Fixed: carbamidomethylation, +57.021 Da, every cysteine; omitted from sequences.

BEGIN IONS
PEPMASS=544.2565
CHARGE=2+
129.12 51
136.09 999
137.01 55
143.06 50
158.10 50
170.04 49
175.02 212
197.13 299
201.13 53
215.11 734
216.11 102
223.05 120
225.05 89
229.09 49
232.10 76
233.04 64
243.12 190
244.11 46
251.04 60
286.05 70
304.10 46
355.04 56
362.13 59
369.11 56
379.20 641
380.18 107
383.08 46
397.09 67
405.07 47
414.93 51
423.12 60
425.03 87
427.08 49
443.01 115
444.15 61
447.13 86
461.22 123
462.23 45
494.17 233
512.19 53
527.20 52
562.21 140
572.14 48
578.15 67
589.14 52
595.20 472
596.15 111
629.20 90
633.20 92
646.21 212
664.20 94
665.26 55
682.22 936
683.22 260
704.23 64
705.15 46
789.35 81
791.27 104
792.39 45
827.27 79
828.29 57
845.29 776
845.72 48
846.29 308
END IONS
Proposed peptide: ELYSTDFGR
Match confidence: 99%
Modifications: none; Elemental formula: C48H70N12O17; Theoretical neutral mass: 1086.4982 Da; Mass error: +0.2 ppm; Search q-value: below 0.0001; Organism: Trichodesmium erythraeum
Fragment assignments:
| m/z | ion |
|---|---|
| 136.09 | immonium Y |
| 682.22 | y6 |
| 845.29 | y7 |
| 215.11 | a2 |
| 379.20 | y3 |
| 595.20 | y5 |
| 683.22 | y6 iso1 |
| 494.17 | y4 |
| 175.02 | y1 |
| 243.12 | b2 |
| 596.15 | y5 iso1 |
| 380.18 | y3 iso1 |
| 664.20 | y6-H2O |
| 225.05 | b2-H2O |
| 827.27 | y7-H2O |
| 232.10 | y2 |
| 578.15 | y5-NH3 |
| 423.12 | y7^2 |
| 362.13 | y3-NH3 |
| 158.10 | y1-NH3 |

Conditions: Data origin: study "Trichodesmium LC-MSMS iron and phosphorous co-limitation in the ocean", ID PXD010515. Organism: Trichodesmium erythraeum IMS101. Sample conditions: strain: IMS101. Proteins were proteolysed with trypsin. Data were collected on Orbitrap Fusion. MS2 resolution: low (0.5 m/z tolerance).